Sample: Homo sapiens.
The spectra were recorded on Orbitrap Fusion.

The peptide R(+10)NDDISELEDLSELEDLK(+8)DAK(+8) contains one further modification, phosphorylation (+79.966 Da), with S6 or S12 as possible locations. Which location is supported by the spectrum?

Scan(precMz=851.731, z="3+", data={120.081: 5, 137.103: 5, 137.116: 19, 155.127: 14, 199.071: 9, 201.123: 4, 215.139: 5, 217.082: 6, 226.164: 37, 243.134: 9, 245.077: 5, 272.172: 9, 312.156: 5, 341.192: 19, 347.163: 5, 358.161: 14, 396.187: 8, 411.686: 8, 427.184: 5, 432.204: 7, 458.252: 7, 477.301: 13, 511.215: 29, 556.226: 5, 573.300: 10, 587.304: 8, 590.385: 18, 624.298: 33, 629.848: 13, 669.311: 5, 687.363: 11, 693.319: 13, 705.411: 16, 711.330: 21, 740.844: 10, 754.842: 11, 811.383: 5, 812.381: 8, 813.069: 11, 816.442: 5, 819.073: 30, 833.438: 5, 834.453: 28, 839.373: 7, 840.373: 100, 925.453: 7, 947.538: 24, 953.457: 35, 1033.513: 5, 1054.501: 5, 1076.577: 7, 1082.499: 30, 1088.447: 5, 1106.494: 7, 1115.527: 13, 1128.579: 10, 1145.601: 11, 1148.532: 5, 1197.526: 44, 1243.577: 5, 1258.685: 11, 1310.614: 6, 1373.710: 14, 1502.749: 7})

Placement on S12 fits b7 at 840.373, b8 at 953.457 and b10 at 1197.526; placement on S6 does not. Site assignment: S12 (R(+10)NDDISELEDLS(ph)ELEDLK(+8)DAK(+8)).

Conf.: confident, 99%
Peak identities:
| m/z | ion |
|---|---|
| 155.127 | y1 |
| 226.164 | y2 |
| 341.192 | y3 |
| 477.301 | y4 |
| 590.385 | y5 |
| 705.411 | y6 |
| 834.453 | y7 |
| 947.538 | y8 |
| 1076.577 | y9 |
| 1243.577 | y10 |
| 396.187 | b3 |
| 511.215 | b4 |
| 624.298 | b5 |
| 711.330 | b6 |
| 840.373 | b7 |
| 953.457 | b8 |
| 1082.499 | b9 |
| 1197.526 | b10 |
| 1310.614 | b11 |
| 137.116 | y1-H2O |
| 816.442 | y7-H2O |
| 1145.601 | y10-H3PO4 |
| 573.300 | y10-H3PO4 2+ |
| 1258.685 | y11-H3PO4 |
| 629.848 | y11-H3PO4 2+ |
| 1373.710 | y12-H3PO4 |
| 687.363 | y12-H3PO4 2+ |
| 1502.749 | y13-H3PO4 |
| 693.319 | b6-H2O |
| 347.163 | b6-H2O 2+ |
| 411.686 | b7-H2O 2+ |
| 754.842 | b13-H3PO4 2+ |
| 811.383 | b14-H3PO4 2+ |
| 1115.527 | b19-H3PO4 2+ |
| 812.381 | a7 |
| 925.453 | a8 |
| 1054.501 | a9 |
| 819.073 | precursor-H3PO4 3+ |
| 199.071 | internal SE-H2O |
| 201.123 | internal IS |
| 215.139 | internal EL-CO |
| 217.082 | internal SE |
| 243.134 | internal EL |
| 245.077 | internal ED |
| 358.161 | internal LED |